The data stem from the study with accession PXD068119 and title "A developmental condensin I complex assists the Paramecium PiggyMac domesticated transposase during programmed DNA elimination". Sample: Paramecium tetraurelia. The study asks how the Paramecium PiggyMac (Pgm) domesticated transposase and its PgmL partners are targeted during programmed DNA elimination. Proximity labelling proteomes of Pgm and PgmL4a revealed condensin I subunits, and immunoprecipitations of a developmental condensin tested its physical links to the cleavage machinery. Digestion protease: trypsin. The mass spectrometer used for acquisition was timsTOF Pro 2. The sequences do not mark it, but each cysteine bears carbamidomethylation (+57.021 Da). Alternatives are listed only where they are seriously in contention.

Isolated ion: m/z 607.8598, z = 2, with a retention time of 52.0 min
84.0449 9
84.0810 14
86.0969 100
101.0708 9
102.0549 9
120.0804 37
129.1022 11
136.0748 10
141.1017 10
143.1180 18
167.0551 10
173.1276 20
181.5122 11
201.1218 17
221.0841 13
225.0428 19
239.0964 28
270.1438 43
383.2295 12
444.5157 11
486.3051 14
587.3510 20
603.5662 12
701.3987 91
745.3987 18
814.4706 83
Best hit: LSSILNTPTIR (prob. 0.99)
Modified residues: none | Chemical formula: C53H95N15O17 | Calculated mass: 1213.7030 Da | Matched intensity: 62% | Observed mass: 1213.705 Da | Order not fixed by the main ion series: L1-S2, S3-I4, P8-R11
Labelled peaks:
86.10: imm. L/I
173.13: a(2)
201.12: b(2)
270.14: b(3)-H2O
383.23: b(4)-H2O
486.31: y(4)
587.35: y(5)
701.40: y(6)
814.47: y(7)